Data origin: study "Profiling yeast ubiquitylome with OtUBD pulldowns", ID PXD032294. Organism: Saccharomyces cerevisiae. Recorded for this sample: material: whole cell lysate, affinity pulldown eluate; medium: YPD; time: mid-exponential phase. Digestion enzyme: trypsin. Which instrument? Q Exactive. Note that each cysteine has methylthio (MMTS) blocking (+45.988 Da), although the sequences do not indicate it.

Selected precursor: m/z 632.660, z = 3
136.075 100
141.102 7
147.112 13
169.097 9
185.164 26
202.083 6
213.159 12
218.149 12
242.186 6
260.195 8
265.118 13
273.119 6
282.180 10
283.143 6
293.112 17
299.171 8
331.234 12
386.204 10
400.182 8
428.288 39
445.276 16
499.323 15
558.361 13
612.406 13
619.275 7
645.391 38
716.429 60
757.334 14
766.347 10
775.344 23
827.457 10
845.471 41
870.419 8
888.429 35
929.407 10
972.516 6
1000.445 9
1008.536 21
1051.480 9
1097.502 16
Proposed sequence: LKEDDSSLYEASLNALK
ID confidence: confident
Chemical formula: C82H134N20O31
Monoisotopic mass: 1894.9524 Da
Matched intensity: 66%
Source protein: 26S proteasome regulatory subunit RPN1 (RPN1, P38764)
Position in protein: 56-72
Species: Saccharomyces cerevisiae
Precursor neutral mass: 1894.958 Da
Residues whose order the peaks leave open: L1-K2, E3-S7
Explained peaks: 136.075 is imm(Y) | 716.429 is y7 | 845.471 is y8 | 645.391 is y6 | 888.429 is b8 | 775.344 is b7 | 1008.536 is y9 | 293.112 is int. YE | 445.276 is y4 | 757.334 is b7-H2O | 265.118 is int. YE-CO | 558.361 is y5 | 147.112 is y1 | 331.234 is y3 | 827.457 is y8-H2O | 386.204 is int. ASLN | 870.419 is b8-H2O | 299.171 is int. LNA | 260.195 is y2 | 242.186 is b2